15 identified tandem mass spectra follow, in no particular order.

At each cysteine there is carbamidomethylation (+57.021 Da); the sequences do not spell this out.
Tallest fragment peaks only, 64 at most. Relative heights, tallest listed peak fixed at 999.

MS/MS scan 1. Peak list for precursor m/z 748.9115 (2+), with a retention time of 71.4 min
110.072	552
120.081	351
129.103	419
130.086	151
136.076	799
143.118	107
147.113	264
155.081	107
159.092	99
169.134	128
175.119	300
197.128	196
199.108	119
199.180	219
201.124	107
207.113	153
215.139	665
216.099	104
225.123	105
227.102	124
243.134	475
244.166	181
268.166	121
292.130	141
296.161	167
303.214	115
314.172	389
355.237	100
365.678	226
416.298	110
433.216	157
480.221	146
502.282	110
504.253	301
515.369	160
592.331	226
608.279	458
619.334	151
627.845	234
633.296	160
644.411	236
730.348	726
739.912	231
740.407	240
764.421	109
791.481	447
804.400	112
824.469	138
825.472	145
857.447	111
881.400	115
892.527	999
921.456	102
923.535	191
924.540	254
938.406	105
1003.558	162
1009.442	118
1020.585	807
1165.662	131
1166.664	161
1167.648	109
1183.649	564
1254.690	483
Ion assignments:
y7: 892.527
y8: 1020.585
imm(Y): 136.076
a2: 215.139
y9: 1183.649
y10: 1254.690
b2: 243.134
y6: 791.481
y1-18: 129.103
b3: 314.172
imm(F): 120.081
y1: 147.113
prec-18(2+) iso1: 740.407
y5: 644.411
y10(2+): 627.845
prec-18(2+): 739.912
y9(2+): 592.331
b3-18: 296.161
y8-17: 1003.558
y4: 515.369
y1-17: 130.086
y10-17(2+): 619.334
internal-YQ: 292.130
y2: 303.214
y8-17(2+): 502.282
y3: 416.298
b2-18: 225.123
Plausible peptides: {"ELAYQTFEVLRK": "almost certain"}
Calculated monoisotopic mass: 1495.8035 Da
Error: +3.3 ppm
Bonds covered: 10 of 11
Neutral mass: 1495.808 Da
Order not fixed by the main ion series: E1-L2

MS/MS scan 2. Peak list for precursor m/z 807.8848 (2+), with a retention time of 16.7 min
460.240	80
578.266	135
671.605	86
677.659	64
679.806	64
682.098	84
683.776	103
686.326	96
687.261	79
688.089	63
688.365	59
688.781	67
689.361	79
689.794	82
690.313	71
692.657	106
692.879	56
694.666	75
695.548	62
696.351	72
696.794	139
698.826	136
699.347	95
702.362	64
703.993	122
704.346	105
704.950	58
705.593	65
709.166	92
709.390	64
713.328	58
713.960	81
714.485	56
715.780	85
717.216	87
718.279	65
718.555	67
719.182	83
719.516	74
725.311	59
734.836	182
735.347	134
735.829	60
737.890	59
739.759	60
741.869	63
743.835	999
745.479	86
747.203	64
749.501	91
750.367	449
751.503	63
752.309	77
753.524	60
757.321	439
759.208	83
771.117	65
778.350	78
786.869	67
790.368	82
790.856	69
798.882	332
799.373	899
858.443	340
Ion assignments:
prec-17(2+): 799.373
y12(2+): 750.367
b6: 757.321
y7: 858.443
prec-18(2+): 798.882
b12(2+): 734.836
b9(2+): 578.266
y4: 460.240
Plausible peptides: {"DRQQNDQNRPSEK": "highly likely"}
Calculated monoisotopic mass: 1613.7506 Da
Error: +2.7 ppm
Bonds covered: 4 of 12
Neutral mass: 1613.755 Da
Order not fixed by the main ion series: R2-D6, Q7-R9, P10-E12

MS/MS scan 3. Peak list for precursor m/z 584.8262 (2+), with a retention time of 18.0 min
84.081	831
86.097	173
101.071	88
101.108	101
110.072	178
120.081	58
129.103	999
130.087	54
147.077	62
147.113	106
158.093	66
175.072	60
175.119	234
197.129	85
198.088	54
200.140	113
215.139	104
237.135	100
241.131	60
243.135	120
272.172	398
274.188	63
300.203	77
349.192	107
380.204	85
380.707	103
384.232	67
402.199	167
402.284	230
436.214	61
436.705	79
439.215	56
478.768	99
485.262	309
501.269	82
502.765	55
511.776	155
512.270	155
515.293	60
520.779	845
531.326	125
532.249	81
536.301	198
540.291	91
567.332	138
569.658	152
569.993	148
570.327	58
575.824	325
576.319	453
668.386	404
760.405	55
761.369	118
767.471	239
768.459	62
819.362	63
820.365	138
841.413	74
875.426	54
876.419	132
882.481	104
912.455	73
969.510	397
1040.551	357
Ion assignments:
y1-18: 129.103
y9(2+): 520.779
imm(K-17): 84.081
prec-17(2+): 576.319
y5: 668.386
y8: 969.510
y9: 1040.551
prec-18(2+): 575.824
y8(2+): 485.262
y3: 402.284
imm(H): 110.072
b4: 402.199
b9(2+): 511.776
y9-17(2+): 512.270
y4: 531.326
b2: 200.140
y1: 147.113
y7: 882.481
a1: 101.108
internal-VH: 237.135
b5: 501.269
y6(2+): 384.232
b9-18(2+): 502.765
y1-17: 130.087
Plausible peptides: {"KASDVHEVRK": "almost certain"}
Calculated monoisotopic mass: 1167.6360 Da
Error: +1.6 ppm
Bonds covered: 8 of 9
Neutral mass: 1167.638 Da
Order not fixed by the main ion series: V8-R9

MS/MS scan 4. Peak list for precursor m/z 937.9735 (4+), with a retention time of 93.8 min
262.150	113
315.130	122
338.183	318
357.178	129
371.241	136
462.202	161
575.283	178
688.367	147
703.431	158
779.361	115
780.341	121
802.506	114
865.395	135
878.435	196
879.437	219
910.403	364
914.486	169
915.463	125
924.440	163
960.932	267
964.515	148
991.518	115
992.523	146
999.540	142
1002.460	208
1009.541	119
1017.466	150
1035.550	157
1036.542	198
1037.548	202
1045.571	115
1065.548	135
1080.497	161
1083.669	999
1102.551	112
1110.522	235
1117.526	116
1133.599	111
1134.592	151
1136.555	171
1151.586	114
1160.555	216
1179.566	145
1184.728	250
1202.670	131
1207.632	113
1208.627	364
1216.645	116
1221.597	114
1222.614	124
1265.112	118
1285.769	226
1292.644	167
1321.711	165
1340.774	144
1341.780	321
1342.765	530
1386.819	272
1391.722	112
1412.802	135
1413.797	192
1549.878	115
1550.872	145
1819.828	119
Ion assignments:
y10: 1083.669
y13: 1386.819
y11: 1184.728
y12: 1285.769
b5: 575.283
y16(2+): 914.486
internal-NEAF: 462.202
y6: 703.431
y21(2+): 1134.592
b9-18: 1017.466
b6: 688.367
y14 iso1: 1550.872
y18(2+): 999.540
y3: 371.241
b3: 357.178
internal-NEA: 315.130
y14: 1549.878
y7: 802.506
Plausible peptides: {"INEAFIEM[Oxidation]ATTEDAQAAVDYYTTTPALVFGKPVR": "highly likely"}
Calculated monoisotopic mass: 3747.8342 Da
Error: +8.2 ppm
Bonds covered: 14 of 33
Neutral mass: 3747.865 Da
Order not fixed by the main ion series: I1-E3, A4-F5, E7-D13, A14-A16, A17-V18, D19-Y20, P25-L27, F29-K31, P32-R34

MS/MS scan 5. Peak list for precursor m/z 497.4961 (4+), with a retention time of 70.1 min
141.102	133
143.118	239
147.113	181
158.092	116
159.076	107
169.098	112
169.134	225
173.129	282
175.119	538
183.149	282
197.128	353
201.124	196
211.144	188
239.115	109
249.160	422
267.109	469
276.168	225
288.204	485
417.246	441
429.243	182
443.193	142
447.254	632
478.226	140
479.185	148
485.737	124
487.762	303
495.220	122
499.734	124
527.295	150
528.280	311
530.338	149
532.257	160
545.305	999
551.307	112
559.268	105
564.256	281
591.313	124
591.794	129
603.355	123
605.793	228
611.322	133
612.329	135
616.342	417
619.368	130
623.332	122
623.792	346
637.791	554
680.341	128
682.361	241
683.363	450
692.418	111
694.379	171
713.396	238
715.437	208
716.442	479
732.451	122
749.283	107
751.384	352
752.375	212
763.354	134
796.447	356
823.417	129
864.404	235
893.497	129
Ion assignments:
y4: 545.305
b10(2+): 637.791
y1: 175.119
y2: 288.204
b2: 267.109
y3: 417.246
y5: 616.342
y4-17: 528.280
b9(2+): 564.256
y6: 713.396
y4-18: 527.295
b7(2+): 443.193
b8(2+): 499.734
b4: 495.220
y1-17: 158.092
a2: 239.115
Plausible peptides: {"HEDLKDM[Oxidation]LEFPAQELR": "almost certain"}
Calculated monoisotopic mass: 1985.9517 Da
Error: +1.8 ppm
Bonds covered: 11 of 15
Neutral mass: 1985.955 Da
Order not fixed by the main ion series: H1-E2, D3-L4, K5-M7

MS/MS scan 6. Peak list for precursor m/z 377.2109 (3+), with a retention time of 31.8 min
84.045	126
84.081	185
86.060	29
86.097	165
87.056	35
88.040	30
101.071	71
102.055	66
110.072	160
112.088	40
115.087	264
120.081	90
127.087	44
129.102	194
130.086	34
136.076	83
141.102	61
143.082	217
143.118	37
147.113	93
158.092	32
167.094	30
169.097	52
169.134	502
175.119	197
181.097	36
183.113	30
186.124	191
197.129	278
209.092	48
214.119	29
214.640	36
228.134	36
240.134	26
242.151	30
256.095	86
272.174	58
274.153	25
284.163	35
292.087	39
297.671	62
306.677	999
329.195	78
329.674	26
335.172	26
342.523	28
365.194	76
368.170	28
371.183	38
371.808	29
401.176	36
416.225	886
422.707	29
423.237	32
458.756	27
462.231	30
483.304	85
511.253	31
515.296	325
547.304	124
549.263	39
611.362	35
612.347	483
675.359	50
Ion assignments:
y1: 175.119
a2: 186.124
imm(K-17): 84.081
imm(Q-17): 84.045
y4: 547.304
y4-64: 483.304
imm(Q): 101.071
y5: 675.359
imm(R-17): 112.088
y5-64: 611.362
a1: 87.056
y1-17: 158.092
y7(2+): 423.237
b2: 214.119
y8(2+): 458.756
y5-17(2+): 329.674
y4(2+): 274.153
Plausible peptides: {"NVAAVQPM[Oxidation]KR": "highly likely"}
Calculated monoisotopic mass: 1128.6074 Da
Error: +3.1 ppm
Bonds covered: 5 of 9
Neutral mass: 1128.611 Da
Order not fixed by the main ion series: N1-V2, A4-V5, P7-K9

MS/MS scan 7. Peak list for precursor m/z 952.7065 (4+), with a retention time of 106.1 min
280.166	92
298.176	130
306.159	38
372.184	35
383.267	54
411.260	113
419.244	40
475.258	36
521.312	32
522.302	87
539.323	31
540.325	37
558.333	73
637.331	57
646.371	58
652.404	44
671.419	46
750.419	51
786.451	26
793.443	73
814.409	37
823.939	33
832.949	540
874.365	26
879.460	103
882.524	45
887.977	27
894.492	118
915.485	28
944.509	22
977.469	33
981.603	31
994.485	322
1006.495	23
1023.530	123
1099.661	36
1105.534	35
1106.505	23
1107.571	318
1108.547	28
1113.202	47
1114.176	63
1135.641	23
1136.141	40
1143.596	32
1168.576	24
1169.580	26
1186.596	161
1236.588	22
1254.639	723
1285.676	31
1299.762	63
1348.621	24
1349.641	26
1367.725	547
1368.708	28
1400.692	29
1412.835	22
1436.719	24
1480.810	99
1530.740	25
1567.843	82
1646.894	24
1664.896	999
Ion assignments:
y9: 1186.596
y8: 1023.530
y7: 894.492
y6: 793.443
y5: 646.371
y3: 419.244
y2: 306.159
b7: 814.409
b4: 475.258
b9: 1105.534
b8: 977.469
y10: 1285.676
y11: 1400.692
y9-17: 1169.580
b11: 1348.621
y9-18: 1168.576
y8-17: 1006.495
Plausible peptides: {"VFLDPNQYQQDMTNTIQNGAEDVYETFNIIMR": "highly likely"}
Calculated monoisotopic mass: 3806.7556 Da
Error: +10.8 ppm
Bonds covered: 14 of 31
Neutral mass: 3806.797 Da
Order not fixed by the main ion series: V1-D4, P5-Q7, Q10-D11, M12-E21, N28-I29, M31-R32

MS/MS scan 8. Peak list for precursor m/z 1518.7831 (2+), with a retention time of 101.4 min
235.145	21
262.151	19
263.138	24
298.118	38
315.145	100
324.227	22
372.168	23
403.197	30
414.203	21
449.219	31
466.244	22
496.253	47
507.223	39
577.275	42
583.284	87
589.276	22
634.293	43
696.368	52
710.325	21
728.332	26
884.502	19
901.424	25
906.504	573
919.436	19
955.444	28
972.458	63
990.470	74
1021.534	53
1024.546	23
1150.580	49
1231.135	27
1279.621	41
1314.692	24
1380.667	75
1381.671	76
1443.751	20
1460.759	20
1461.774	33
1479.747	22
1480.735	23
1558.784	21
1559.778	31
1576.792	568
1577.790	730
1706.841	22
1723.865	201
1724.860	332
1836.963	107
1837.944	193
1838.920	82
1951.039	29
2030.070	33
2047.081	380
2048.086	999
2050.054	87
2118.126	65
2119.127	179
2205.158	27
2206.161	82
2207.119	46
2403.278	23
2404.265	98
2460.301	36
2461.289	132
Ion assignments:
y14 iso1: 1577.790
y8: 906.504
y14: 1576.792
y18: 2047.081
y15 iso1: 1724.860
y15: 1723.865
y16: 1836.963
internal-WQ: 315.145
y5: 583.284
y12 iso1: 1381.671
y12: 1380.667
b9: 990.470
y19: 2118.126
b9-18: 972.458
y9: 1021.534
y6: 696.368
y10: 1150.580
y4: 496.253
b5: 634.293
b4: 577.275
y11: 1279.621
y23: 2460.301
y18-17: 2030.070
b13 iso1: 1461.774
y14-17: 1559.778
b3: 449.219
y20: 2205.158
b8-18: 901.424
b2: 263.138
internal-WQG: 372.168
y22: 2403.278
y15-17: 1706.841
y13: 1479.747
internal-PIL: 324.227
a2: 235.145
y14-18: 1558.784
b13: 1460.759
b13-17: 1443.751
y2: 262.151
b8: 919.436
Plausible peptides: {"YVWQGPTSAPILFPVTEEDPILSSFSR": "almost certain"}
Calculated monoisotopic mass: 3035.5280 Da
Error: +7.8 ppm
Bonds covered: 20 of 26
Neutral mass: 3035.552 Da
Order not fixed by the main ion series: Y1-V2, P6-T7, P10-I11, P20-I21, S24-F25, S26-R27

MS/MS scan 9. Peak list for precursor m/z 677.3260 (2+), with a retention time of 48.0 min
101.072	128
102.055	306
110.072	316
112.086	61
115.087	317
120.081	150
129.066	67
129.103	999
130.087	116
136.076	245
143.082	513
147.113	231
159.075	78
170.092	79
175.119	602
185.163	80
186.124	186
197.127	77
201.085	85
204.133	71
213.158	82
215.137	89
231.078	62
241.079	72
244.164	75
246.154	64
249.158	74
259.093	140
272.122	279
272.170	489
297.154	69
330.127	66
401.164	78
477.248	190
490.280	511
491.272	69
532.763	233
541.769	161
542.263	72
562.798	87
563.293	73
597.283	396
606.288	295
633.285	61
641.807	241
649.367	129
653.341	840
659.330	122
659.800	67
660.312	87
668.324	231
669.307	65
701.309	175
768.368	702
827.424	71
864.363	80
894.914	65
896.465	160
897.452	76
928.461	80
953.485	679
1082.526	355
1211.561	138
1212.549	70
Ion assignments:
y5: 653.341
y6: 768.368
y8: 953.485
y1: 175.119
b2: 143.082
y4: 490.280
y10-18(2+): 597.283
y9: 1082.526
a2: 115.087
imm(E): 102.055
y10(2+): 606.288
b3: 272.122
imm(Y): 136.076
y11(2+): 641.807
y9-18(2+): 532.763
prec-18(2+): 668.324
y8(2+): 477.248
internal-GK: 186.124
b7: 701.309
y9(2+): 541.769
y7: 896.465
imm(F): 120.081
internal-EE: 259.093
y10: 1211.561
internal-AE: 201.085
b8: 864.363
b4: 401.164
internal-EE-18: 241.079
internal-AEE: 330.127
y2: 246.154
imm(R-17): 112.086
y11-17(2+): 633.285
Plausible peptides: {"AAEEGKDYPFAR": "almost certain"}
Calculated monoisotopic mass: 1352.6361 Da
Error: +1.0 ppm
Bonds covered: 10 of 11
Neutral mass: 1352.637 Da
Order not fixed by the main ion series: P9-F10

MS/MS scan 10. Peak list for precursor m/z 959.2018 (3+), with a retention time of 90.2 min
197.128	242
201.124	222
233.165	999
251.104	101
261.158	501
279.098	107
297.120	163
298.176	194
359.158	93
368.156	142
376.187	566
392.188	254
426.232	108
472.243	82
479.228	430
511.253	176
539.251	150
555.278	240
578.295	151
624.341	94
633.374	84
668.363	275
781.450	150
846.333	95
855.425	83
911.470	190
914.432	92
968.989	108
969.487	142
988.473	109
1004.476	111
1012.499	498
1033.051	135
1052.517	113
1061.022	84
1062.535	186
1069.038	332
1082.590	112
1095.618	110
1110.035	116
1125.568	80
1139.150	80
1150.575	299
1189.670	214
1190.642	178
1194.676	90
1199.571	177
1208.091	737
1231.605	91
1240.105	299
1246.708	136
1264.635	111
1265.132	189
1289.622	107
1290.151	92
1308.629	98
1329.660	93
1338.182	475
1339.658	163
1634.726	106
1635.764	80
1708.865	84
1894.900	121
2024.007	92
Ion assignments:
y20(2+): 1189.670
b3-17: 297.120
b4-17: 368.156
y17(2+): 1033.051
y18(2+): 1082.590
y9: 1095.618
y10: 1194.676
y19(2+): 1139.150
Plausible peptides: {"QGQAITLVTQYDIHLVHAIEEQIKK": "highly likely"}
Calculated monoisotopic mass: 2874.5603 Da
Error: +8.1 ppm
Bonds covered: 6 of 24
Neutral mass: 2874.584 Da
Order not fixed by the main ion series: Q1-I5, T9-L15, H17-K25

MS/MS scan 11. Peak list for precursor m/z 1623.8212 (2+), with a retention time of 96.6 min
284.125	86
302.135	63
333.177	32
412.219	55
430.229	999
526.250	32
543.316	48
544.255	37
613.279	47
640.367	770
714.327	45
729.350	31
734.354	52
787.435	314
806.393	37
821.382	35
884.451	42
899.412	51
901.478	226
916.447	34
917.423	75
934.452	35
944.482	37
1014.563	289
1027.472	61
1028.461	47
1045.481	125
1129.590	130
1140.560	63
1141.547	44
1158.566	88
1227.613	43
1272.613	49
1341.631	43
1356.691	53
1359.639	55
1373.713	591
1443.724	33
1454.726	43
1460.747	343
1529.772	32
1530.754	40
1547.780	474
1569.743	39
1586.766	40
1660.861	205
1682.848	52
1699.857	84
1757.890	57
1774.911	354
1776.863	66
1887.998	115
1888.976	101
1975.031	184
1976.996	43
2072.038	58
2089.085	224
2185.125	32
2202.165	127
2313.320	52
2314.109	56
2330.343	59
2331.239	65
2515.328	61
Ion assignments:
y4: 430.229
y6: 640.367
y12: 1373.713
y14: 1547.780
y16: 1774.911
y13: 1460.747
y7: 787.435
y9: 1014.563
y8: 901.478
y19: 2089.085
y15: 1660.861
y18: 1975.031
y10: 1129.590
y20: 2202.165
b10: 1045.481
y17: 1887.998
b11: 1158.566
internal-PGE: 284.125
b16: 1699.857
b9: 917.423
internal-TEA: 302.135
b11-18: 1140.560
b10-18: 1027.472
y19-17: 2072.038
y16-17: 1757.890
b13: 1359.639
y4-18: 412.219
y12-17: 1356.691
internal-PFDLNF: 734.354
b9-18: 899.412
b12: 1272.613
y5: 543.316
b6-18: 613.279
b10-17: 1028.461
b7-18: 714.327
b11-17: 1141.547
b13-18: 1341.631
b14-18: 1454.726
y8-17: 884.451
b15: 1586.766
y14-17: 1530.754
b15-17: 1569.743
y13-17: 1443.724
y14-18: 1529.772
b5-18: 526.250
y20-17: 2185.125
y3: 333.177
Plausible peptides: {"LETEASTGQQLNSLNLSSPFDLNFPLPGEK": "almost certain"}
Calculated monoisotopic mass: 3245.6092 Da
Error: +5.7 ppm
Bonds covered: 18 of 29
Neutral mass: 3245.628 Da
Order not fixed by the main ion series: L1-Q9, P19-F20, G28-K30

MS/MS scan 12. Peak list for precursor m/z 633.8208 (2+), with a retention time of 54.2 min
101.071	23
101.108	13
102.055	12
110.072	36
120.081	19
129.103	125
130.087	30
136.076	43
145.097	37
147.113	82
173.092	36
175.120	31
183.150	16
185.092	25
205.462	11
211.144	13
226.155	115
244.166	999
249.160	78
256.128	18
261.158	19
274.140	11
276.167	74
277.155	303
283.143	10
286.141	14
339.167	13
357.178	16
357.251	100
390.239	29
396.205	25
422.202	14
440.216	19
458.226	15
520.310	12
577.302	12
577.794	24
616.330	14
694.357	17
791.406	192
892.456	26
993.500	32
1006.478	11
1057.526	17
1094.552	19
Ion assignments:
y7: 791.406
y2: 276.167
a2: 145.097
b2: 173.092
y9: 993.500
y1: 175.120
y8: 892.456
y7(2+): 396.205
imm(F): 120.081
y10: 1094.552
b3-18: 256.128
y6: 694.357
b4-18: 357.178
b5-18: 458.226
y6-17(2+): 339.167
b3: 274.140
Plausible peptides: {"TATTTPGFVDTR": "almost certain"}
Calculated monoisotopic mass: 1265.6252 Da
Error: +1.5 ppm
Bonds covered: 7 of 11
Neutral mass: 1265.627 Da
Order not fixed by the main ion series: T1-A2, G7-D10

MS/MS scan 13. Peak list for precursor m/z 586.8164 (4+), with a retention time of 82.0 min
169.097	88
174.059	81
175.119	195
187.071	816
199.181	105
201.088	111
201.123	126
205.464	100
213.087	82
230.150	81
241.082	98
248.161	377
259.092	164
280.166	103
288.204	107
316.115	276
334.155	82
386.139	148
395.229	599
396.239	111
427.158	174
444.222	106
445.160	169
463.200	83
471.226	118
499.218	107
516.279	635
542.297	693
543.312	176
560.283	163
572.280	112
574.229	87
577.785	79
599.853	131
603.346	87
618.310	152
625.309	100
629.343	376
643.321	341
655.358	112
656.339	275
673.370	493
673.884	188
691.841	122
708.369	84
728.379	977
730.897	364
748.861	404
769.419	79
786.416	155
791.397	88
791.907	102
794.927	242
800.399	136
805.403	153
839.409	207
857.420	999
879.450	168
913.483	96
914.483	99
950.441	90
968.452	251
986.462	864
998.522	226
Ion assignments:
y12(2+): 730.897
b6: 643.321
y13(2+): 794.927
y1: 175.119
y13-17(2+): 786.416
y10(2+): 599.853
b5: 572.280
y2: 288.204
b6-18: 625.309
Plausible peptides: {"HTVYAALQDFSQVTLREPLR": "highly likely"}
Calculated monoisotopic mass: 2343.2335 Da
Error: +1.3 ppm
Bonds covered: 7 of 19
Neutral mass: 2343.236 Da
Order not fixed by the main ion series: H1-A5, D9-F10, S11-P18

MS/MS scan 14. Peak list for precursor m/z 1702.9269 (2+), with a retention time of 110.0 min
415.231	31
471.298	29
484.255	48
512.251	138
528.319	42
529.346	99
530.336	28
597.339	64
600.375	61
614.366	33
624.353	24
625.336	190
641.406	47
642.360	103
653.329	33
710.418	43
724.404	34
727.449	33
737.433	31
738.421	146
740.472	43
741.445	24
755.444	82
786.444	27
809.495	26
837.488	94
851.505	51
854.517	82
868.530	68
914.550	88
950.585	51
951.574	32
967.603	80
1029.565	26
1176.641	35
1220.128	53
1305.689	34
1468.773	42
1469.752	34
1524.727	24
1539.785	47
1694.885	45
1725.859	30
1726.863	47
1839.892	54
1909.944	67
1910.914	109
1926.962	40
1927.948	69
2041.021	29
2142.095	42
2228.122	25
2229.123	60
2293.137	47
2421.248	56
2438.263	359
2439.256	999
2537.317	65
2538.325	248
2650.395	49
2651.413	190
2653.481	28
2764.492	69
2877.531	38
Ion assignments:
y21 iso1: 2439.256
y21: 2438.263
b6-17: 625.336
b7-17: 738.421
b5-17: 512.251
b6: 642.360
y8: 914.550
b7: 755.444
b9: 967.603
b8: 868.530
y16-17: 1909.944
y22: 2537.317
y6: 600.375
y19 iso1: 2229.123
y21-17: 2421.248
y15: 1839.892
b8-17: 851.505
b9-17: 950.585
y23: 2650.395
y14 iso1: 1726.863
y13: 1539.785
y12: 1468.773
y16: 1926.962
y10: 1176.641
y11: 1305.689
a7: 727.449
a6: 614.366
internal-GPFL: 415.231
b7-18: 737.433
y14: 1725.859
internal-PFLI: 471.298
y7: 786.444
y9: 1029.565
y19: 2228.122
b6-18: 624.353
Plausible peptides: {"INGPFLIIVPLSTLSNWAYEFDKWAPSVVK": "almost certain"}
Calculated monoisotopic mass: 3403.8220 Da
Error: +5.1 ppm
Bonds covered: 16 of 29
Neutral mass: 3403.839 Da
Order not fixed by the main ion series: I1-L6, P10-L11, S12-L14, A25-K30

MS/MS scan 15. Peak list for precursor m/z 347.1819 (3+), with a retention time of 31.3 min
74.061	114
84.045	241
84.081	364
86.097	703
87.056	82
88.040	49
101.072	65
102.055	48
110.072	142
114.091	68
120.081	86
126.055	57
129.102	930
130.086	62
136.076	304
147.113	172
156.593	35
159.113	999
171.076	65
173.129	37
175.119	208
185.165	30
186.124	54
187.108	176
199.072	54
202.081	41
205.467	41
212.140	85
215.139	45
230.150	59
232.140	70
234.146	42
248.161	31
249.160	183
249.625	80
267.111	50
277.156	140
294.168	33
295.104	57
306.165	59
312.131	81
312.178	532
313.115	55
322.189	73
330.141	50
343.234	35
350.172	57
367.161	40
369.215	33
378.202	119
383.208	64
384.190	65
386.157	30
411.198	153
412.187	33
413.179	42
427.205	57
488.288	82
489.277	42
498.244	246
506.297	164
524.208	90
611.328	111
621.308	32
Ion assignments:
imm(L/I): 86.097
y2: 312.178
y4: 498.244
imm(Q-17): 84.045
y1: 175.119
b4-18: 411.198
imm(H): 110.072
y5: 611.328
imm(N): 87.056
b3-18: 312.131
y4(2+): 249.625
a1: 101.072
y5(2+): 306.165
y3: 427.205
b3-17: 313.115
b2-17: 199.072
b3: 330.141
imm(D): 88.040
y2(2+): 156.593
y2-18: 294.168
b4-17: 412.187
Plausible peptides: {"QSNVIADHR": "almost certain"}
Calculated monoisotopic mass: 1038.5207 Da
Error: +3.1 ppm
Bonds covered: 6 of 8
Neutral mass: 1038.524 Da
Order not fixed by the main ion series: Q1-N3

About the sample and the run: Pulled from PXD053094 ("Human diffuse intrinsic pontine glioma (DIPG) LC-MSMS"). Species of origin: Homo sapiens. Whole-cell lysates of DIPG cells immunoprecipitated with anti-Flag affinity gel, eluates run on SDS-PAGE, Coomassie-stained bands excised, in-gel digested and analysed by LC-MS/MS on a Q Exactive HF; database search against human UniProt at 1% FDR. Digest: trypsin. Note that the data were acquired on Q Exactive HF with HCD fragmentation.